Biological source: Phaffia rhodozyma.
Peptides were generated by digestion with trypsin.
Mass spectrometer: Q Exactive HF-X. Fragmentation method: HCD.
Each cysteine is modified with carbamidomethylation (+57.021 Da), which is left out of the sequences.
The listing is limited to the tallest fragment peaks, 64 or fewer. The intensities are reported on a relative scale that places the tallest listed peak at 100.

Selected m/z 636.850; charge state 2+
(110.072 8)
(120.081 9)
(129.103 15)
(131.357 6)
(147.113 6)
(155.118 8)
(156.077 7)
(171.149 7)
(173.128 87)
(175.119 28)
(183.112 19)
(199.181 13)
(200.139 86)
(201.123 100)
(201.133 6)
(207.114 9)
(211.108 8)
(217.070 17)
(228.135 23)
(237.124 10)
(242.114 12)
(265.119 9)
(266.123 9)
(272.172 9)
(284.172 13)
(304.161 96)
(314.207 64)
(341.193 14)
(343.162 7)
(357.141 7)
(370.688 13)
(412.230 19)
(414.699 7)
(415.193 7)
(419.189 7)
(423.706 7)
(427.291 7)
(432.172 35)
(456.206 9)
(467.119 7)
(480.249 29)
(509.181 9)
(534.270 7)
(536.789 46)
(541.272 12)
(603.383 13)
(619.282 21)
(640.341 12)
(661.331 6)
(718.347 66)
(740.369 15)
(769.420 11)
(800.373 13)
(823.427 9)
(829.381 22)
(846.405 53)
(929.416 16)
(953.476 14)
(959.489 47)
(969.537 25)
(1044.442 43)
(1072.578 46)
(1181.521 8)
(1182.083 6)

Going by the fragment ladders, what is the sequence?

From precursor m/z 636.850 and charge 2+, the neutral mass comes to 1271.685 Da.

Beginning at water plus a proton (19.018), read the y ions from the C-terminus:
y1 175.119: +156.101 = R
y2 304.161: +129.042 = E
y3 419.189: +115.028 = D
y5 661.331: +242.142 = possibly E + L/I, or K + N
y6 718.347: +57.016 = G
y7 846.405: +128.058 = Q
y8 959.489: +113.084 = L/I
y9 1072.578: +113.089 = L/I
What is left from the last y ion to MH+: 200.11 = possibly L/I + S, or T + V

b-ion ladder, read starting at the N-terminus, from a single proton (1.007):
b2 201.123: +200.116 = possibly L/I + S, or T + V
b3 314.207: +113.084 = L/I
b4 427.291: +113.084 = L/I
b 969.537: +542.246 = an unassigned stretch
The last b ion falls 285.15 short of MH+ minus water, which corresponds to possibly E + R, or V + W

Together the steps give <gap 200.116>LLQG<gap 242.142>DER, with each open stretch written as its mass. Leu and Ile weigh the same, so both are written L.

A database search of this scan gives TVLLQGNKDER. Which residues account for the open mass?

200.116 = TV (calculated 200.116)
242.142 = NK (calculated 242.138)
Total: 1271.683 Da calculated, 1271.685 Da from the precursor.

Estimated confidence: 0.99
Fragment ions: 201.123: b(2), 304.161: y(2), 173.128: a(2), 718.347: y(6), 314.207: b(3), 846.405: y(7), 959.489: y(8), 536.789: y(9)^2, 1072.578: y(9), 480.249: y(8)^2, 175.119: y(1), 969.537: b(9), 829.381: y(7)-NH3, 183.112: b(2)-H2O, 423.706: y(7)^2, 414.699: y(7)-H2O^2, 419.189: y(3), 427.291: b(4), 415.193: y(7)-NH3^2, 661.331: y(5)
Likely also present: NLDECVEAGHK (2+), giving 147.113: y(1), 228.135: b(2), 284.172: y(2), 341.193: y(3), 343.162: b(3), 412.230: y(4), 541.272: y(5), 640.341: y(6), 800.373: y(7), 929.416: y(8), 1044.442: y(9)